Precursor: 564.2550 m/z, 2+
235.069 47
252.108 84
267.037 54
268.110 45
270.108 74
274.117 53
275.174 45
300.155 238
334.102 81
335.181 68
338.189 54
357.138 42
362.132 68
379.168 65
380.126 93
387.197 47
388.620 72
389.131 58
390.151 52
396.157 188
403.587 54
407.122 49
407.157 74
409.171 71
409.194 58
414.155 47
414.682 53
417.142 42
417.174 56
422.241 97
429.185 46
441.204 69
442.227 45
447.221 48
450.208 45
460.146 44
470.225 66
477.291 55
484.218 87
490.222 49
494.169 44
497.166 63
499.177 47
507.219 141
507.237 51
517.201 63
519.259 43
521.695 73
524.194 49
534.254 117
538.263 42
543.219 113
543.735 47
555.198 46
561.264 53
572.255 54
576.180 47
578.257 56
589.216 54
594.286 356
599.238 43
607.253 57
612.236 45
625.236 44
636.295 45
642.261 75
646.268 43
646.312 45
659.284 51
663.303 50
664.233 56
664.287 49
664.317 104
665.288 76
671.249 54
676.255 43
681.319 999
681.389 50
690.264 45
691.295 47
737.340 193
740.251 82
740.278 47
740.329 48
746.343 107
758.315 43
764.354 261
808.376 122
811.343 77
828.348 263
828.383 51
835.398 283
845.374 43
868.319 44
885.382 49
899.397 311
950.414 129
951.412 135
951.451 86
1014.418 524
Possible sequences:
* LDAM(+15.99)SGDFQK (almost certain, 99%)
Modifications: oxidation on M4 | Theoretical neutral mass: 1126.4965 Da | Precursor mass error: -0.9 ppm | Share of listed intensity explained: 43% | Backbone bonds with an ion: 7 of 9 | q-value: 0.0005 | Neutral mass: 1126.495 Da | Order not shown by the fragments: G6-D7, Q9-K10
Peak assignments: y2 = 275.174, b3 = 300.155, int. M(+15.99)SGD = 407.122, int. SGDF = 407.157, y7++ = 414.682, y3 = 422.241, b4-H2O = 429.185, y8++ = 450.208, b5-CH4SO = 470.225, y4-H2O = 519.259, y5 = 594.286, y6-H2O = 663.303, y6-NH3 = 664.287, y6 = 681.319, y7-CH4SO = 764.354, y7-NH3 = 811.343, y7 = 828.348, y8-CH4SO = 835.398, y8 = 899.397, y9 = 1014.418

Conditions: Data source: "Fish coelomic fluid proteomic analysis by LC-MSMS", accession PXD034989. The protease used was trypsin. Mass spectrometer used: timsTOF Pro.